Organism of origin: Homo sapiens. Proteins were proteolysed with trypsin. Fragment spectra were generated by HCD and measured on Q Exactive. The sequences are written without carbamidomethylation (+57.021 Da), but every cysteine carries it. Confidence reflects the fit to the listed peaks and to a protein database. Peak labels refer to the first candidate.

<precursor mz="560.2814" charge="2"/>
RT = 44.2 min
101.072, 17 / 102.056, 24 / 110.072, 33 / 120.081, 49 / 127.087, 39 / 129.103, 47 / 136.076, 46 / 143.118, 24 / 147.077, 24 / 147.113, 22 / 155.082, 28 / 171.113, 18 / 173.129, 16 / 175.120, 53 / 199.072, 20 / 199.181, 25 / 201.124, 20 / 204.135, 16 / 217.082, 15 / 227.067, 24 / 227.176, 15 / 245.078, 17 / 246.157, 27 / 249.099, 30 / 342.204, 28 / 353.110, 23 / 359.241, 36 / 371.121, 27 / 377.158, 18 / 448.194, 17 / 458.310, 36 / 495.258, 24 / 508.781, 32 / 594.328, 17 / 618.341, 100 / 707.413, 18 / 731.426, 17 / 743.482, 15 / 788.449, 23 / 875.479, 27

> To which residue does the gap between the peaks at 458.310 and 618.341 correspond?
A gap of 160.031 fits cysteine (C) with carbamidomethylation, residue mass 160.031.

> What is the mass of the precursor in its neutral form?
First m/z − 1.00728, then × 2: 1118.548 Da.

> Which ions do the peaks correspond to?
102.06 (a1); 175.12 (y1); 217.08 (a2); 227.07 (b2-H2O); 245.08 (b2); 246.16 (y2); 359.24 (y3); 371.12 (b4-H2O); 458.31 (y4); 618.34 (y5); 731.43 (y6); 788.45 (y7); 875.48 (y8)

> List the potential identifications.
EDSGLCVLAR
Confidence: 99%

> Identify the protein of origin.
EF-hand domain-containing protein D2 (EFHD2, Q96C19), residues 167 to 176.

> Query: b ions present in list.
b2.

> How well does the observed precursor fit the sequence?
The calculated m/z is 560.2768, so the error is +8.2 ppm.